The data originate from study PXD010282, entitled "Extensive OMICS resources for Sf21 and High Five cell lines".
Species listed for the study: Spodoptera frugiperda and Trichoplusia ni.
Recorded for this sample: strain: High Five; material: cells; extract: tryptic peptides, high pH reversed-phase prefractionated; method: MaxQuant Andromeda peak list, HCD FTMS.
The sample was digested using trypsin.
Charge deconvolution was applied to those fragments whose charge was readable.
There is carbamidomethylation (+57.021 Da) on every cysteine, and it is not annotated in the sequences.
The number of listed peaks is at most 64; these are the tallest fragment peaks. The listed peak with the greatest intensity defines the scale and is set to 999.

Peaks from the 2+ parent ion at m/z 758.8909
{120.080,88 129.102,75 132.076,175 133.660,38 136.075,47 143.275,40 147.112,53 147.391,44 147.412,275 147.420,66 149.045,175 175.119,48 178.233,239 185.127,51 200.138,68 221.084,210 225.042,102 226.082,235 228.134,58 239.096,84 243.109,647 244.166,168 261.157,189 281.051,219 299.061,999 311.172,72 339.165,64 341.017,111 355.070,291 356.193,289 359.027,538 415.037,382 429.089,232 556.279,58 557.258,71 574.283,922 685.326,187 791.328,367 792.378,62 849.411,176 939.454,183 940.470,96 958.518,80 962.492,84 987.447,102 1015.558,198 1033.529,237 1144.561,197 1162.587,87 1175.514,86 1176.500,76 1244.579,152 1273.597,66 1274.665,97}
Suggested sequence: NQLQALFQPTDNK (99%)
Modifications: none; Molecular formula: C66H105N19O22; Precursor mass error: -0.6 ppm; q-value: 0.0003; Residues whose order the peaks leave open: N1-Q2, F7-Q8, P9-D11
Fragment annotation:
y(1): 147.112
y(2): 261.157
y(5): 574.283
y(7): 849.411
y(8): 962.492
y(9): 1033.529
y(11): 1274.665
b(2): 243.109
b(3): 356.193
y(1)-18: 129.102
y(5)-18: 556.279
y(5)-17: 557.258
y(10)-17: 1144.561
b(2)-17: 226.082
b(3)-17: 339.165
Imm-F: 120.080